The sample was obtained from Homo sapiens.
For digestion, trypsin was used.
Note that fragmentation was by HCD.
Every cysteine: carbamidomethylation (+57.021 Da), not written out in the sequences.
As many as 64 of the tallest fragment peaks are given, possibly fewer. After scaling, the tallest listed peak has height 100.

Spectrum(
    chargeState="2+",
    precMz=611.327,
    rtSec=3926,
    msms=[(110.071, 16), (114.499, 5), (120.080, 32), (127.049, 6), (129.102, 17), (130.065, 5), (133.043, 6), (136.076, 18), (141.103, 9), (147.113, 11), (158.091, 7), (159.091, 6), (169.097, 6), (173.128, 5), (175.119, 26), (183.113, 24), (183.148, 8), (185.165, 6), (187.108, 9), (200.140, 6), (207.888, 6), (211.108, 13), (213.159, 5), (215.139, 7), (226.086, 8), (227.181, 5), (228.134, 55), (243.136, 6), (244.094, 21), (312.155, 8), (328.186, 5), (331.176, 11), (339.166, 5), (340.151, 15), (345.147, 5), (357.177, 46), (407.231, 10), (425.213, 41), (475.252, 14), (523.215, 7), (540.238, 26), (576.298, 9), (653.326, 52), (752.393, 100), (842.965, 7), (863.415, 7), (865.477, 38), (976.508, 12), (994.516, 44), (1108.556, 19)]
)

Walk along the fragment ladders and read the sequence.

The 2+ precursor ion, m/z 611.327, has neutral mass 1220.639 Da.

Starting from water plus a proton (19.018), the y series reads from the C-terminus:
y1 175.119: +156.101 = R
y3 425.213: +250.094 = a gap consistent with S + Y
y4 540.238: +115.025 = D
y5 653.326: +113.088 = L/I
y6 752.393: +99.067 = V
y7 865.477: +113.084 = L/I
y8 994.516: +129.039 = E
y9 1108.556: +114.040 = N
From the final y ion to the full peptide (MH+): 113.09 = L/I

Reading the b ions from the N-terminus, with a proton (1.007) as the start:
b2 228.134: +227.127 = a gap consistent with A + R, or L/I + N, or Q + V
b3 357.177: +129.043 = E

What the steps support is LNELVLD(250.094 Da)R; they leave the rest open. Read L as L or I.

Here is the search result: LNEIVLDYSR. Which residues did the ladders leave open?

YS accounts for the 250.094 gap (calc. 250.095).
Total: 1220.640 Da calculated, 1220.639 Da from the precursor.

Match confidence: 0.99
Annotation:
136.076: Imm-Y
158.091: y1-17
175.119: y1
185.165: int IV-28
200.140: a2
211.108: b2-17
213.159: int IV
215.139: int EI-28
228.134: b2
243.136: int EI
244.094: int NE
328.186: int VLD
339.166: b3-18
340.151: b3-17
357.177: b3
425.213: y3
523.215: y4-17
540.238: y4
653.326: y5
752.393: y6
865.477: y7
976.508: y8-18
994.516: y8
1108.556: y9